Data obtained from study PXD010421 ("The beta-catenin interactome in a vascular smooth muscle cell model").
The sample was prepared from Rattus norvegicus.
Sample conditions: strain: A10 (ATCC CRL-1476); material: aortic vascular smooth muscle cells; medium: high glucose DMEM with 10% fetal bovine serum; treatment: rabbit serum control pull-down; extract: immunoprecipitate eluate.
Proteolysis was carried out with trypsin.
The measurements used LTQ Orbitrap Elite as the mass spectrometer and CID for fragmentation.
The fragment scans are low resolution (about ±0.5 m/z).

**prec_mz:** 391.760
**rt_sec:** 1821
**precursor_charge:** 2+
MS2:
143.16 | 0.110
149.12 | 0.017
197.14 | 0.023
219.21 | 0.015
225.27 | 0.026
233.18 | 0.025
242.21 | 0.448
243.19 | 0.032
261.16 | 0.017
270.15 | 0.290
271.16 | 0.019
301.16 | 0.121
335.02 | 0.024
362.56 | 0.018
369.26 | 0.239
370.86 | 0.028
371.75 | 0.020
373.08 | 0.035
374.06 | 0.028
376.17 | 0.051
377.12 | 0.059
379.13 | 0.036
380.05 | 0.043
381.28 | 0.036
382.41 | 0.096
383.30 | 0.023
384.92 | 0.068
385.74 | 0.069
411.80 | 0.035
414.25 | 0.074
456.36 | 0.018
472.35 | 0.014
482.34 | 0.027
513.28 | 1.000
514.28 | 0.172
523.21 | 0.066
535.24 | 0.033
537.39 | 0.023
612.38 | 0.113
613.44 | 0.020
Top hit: (cam)-IVVIPGK - 70%
Peak assignments: 143.16 [a1], 242.21 [a2], 270.15 [b2], 301.16 [y3], 369.26 [b3], 414.25 [y4], 482.34 [b4], 513.28 [y5], 514.28 [y5 M+1], 612.38 [y6], 613.44 [y6 M+1]